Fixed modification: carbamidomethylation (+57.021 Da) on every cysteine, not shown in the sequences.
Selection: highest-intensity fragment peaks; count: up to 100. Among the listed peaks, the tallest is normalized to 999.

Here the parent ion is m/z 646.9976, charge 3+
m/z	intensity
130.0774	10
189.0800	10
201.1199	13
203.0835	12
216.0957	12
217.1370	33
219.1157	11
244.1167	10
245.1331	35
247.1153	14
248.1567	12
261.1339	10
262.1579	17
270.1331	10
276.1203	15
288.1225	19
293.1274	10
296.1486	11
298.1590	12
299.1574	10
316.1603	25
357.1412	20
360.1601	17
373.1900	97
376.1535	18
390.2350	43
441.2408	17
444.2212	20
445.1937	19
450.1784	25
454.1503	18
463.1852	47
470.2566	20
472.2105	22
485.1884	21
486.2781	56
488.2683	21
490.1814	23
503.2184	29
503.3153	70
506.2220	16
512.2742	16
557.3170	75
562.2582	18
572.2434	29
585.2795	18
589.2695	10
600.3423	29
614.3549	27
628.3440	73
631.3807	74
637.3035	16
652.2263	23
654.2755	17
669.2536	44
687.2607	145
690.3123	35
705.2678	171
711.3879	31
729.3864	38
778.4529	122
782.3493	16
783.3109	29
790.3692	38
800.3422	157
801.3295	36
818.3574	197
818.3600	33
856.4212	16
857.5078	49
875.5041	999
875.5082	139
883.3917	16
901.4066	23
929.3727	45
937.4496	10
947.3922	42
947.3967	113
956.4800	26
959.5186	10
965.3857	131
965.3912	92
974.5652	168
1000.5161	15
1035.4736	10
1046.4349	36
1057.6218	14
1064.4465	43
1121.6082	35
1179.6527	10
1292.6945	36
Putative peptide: QSTGESDLM(ox)VPFQLAATK
Probability: 0.99
Alternative assignments: none in contention
Elemental formula: C83H135N21O30S | Precursor mass error: +15.7 ppm | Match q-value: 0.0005 | Residues whose order the peaks leave open: Q1-S2, T3-E5, S6-D7, T17-K18
Ions assigned: 875.5041 is y8, 818.3574 is b8, 705.2678 is b7, 974.5652 is y9, 800.3422 is b8-H2O, 687.2607 is b7-H2O, 965.3857 is b9, 778.4529 is y7, 373.1900 is internal PFQ, 631.3807 is y6, 628.3440 is internal PFQLAA, 503.3153 is y5, 463.1852 is internal SDLM(ox), 390.2350 is y4, 1064.4465 is b10, 947.3922 is b9-H2O, 801.3295 is b8-NH3, 1046.4349 is b10-H2O, 1121.6082 is y10, 503.2184 is b5, 614.3549 is y6-NH3, 357.1412 is b4-NH3, 445.1937 is internal ESDL, 376.1535 is internal DLM(ox), 216.0957 is b2, 248.1567 is y2

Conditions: Sample organism: Arabidopsis thaliana. The peptides result from digestion with trypsin. The mass spectrometer was TripleTOF 5600.